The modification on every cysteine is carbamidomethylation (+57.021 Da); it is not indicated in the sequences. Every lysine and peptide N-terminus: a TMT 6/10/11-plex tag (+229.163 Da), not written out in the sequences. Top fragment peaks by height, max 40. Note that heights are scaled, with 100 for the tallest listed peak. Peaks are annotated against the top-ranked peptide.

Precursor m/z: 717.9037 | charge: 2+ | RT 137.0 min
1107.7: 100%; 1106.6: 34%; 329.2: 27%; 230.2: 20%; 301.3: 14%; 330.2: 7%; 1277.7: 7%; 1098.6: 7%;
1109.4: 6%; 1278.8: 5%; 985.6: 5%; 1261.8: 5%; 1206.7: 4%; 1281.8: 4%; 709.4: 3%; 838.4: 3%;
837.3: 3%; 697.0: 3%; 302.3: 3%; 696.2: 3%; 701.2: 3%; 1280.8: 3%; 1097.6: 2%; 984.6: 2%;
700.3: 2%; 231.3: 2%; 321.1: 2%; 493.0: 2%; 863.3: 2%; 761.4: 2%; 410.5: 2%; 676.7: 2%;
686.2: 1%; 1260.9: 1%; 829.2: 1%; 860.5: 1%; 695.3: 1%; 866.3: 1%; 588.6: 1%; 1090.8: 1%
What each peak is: 1106.6 y(8), 329.2 b(1), 837.3 b(5), 984.6 b(6), 1097.6 b(7), 301.3 a(1)
Top hit: VPFTYFLYR
How sure: confident
Not ruled out: n/a
Modifications: only the fixed ones
Elemental formula: C70[13C]4H104N13[15N]O15
Monoisotopic mass: 1433.7910 Da
Precursor error: +1.3 ppm
Matched intensity: 28%
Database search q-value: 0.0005
Protein: Transmembrane protein 56 (PAPYR_2853, A0ABQ8UP87)
Neutral mass: 1433.793 Da

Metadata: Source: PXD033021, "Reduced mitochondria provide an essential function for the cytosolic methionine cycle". The sample originates from Paratrimastix pyriformis. Sample details: material: cells; tmt channels: differential centrifugation subcellular fractions (LOPIT). Proteins were subjected to digestion with trypsin. Instrument: Orbitrap Fusion (fragmentation by CID). Fragment tolerance: 0.5 m/z.